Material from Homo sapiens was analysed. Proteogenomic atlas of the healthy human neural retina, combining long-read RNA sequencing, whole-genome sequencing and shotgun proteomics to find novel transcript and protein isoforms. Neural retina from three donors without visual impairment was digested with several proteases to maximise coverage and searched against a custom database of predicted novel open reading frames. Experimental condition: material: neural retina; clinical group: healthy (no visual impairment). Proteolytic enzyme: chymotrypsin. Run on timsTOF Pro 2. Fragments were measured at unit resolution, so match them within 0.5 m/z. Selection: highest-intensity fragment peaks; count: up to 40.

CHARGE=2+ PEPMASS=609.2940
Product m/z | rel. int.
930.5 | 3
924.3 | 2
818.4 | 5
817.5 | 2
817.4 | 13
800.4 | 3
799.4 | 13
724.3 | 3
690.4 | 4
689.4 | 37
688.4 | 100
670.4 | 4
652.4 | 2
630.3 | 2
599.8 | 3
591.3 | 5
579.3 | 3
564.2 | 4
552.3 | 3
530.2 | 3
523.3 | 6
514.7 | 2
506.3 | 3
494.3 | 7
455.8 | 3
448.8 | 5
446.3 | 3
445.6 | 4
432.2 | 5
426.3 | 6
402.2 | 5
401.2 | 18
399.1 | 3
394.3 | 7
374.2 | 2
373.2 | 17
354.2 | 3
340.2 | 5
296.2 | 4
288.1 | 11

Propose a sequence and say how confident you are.
[+42.0106]-MNLEPPKAEF (confident)

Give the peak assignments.
288.1	b2
296.2	y5^2
373.2	a3
401.2	b3
402.2	b3 M+1
494.3	y4
530.2	b4
591.3	y5
670.4	y6-18
688.4	y6
689.4	y6 M+1
724.3	b6
799.4	y7-18
817.4	y7
930.5	y8